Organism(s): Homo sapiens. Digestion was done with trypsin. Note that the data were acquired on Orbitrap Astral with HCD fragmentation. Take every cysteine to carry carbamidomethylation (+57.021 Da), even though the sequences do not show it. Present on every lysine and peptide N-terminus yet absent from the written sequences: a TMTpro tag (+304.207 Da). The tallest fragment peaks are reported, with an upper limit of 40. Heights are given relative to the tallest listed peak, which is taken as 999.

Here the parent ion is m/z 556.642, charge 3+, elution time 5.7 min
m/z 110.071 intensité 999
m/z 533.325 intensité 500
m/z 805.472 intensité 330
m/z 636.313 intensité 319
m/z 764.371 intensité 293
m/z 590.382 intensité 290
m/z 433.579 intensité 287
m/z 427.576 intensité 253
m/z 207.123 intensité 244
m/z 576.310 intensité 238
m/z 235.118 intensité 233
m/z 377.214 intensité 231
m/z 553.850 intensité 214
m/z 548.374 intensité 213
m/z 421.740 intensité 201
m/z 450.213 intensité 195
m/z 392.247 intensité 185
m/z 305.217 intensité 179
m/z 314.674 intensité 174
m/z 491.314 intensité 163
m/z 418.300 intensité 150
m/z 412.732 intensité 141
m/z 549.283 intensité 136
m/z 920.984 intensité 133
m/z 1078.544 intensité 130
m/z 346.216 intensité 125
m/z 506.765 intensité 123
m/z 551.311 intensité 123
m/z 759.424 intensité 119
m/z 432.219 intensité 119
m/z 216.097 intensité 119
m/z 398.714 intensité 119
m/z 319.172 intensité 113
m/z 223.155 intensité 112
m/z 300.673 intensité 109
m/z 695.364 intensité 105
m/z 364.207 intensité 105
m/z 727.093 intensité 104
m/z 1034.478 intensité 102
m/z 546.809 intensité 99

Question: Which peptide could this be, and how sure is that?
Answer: SVVTGGVQSVMGSR
ID confidence: 99%

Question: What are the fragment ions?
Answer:
216.097 int TGG
305.217 intact tag
319.172 y3
392.247 b1
432.219 y8++
450.213 y4
491.314 b2
549.283 y5
590.382 b3
636.313 y6
764.371 y7
805.472 b6

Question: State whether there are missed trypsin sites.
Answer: No site was missed.

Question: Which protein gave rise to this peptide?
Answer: Perilipin-3 (PLIN3, O60664), residues 167 to 180.

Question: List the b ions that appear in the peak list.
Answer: b1, b2, b3 and b6.